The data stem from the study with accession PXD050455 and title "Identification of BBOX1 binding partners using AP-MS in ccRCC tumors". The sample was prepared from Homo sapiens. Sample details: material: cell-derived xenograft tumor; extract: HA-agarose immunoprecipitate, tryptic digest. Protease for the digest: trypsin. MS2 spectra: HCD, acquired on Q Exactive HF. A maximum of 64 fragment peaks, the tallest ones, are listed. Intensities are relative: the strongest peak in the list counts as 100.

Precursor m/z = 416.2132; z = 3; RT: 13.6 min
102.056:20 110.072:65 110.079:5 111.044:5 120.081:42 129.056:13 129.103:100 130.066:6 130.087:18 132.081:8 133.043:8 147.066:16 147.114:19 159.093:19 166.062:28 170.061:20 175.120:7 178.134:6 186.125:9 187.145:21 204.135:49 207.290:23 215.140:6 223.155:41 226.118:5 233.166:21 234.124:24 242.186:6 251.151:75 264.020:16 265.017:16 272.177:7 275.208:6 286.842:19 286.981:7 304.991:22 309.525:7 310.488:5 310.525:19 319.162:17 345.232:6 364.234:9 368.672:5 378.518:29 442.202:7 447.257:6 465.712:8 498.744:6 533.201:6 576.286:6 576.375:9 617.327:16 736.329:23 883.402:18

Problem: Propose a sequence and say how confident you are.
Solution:
1. LHLFC(cam)EKDGK	0.99

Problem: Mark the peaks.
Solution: 102.056 imm E; 110.072 imm H; 120.081 imm F; 129.103 y1-H2O; 130.087 y1-NH3; 133.043 imm C(cam); 147.114 y1; 186.125 y2-H2O; 204.135 y2; 223.155 a2; 251.151 b2; 319.162 y3; 364.234 b3; 368.672 y6++; 378.518 y9+++; 442.202 y7++; 447.257 y4; 498.744 y8++; 533.201 internal C(cam)EKD; 736.329 y6; 883.402 y7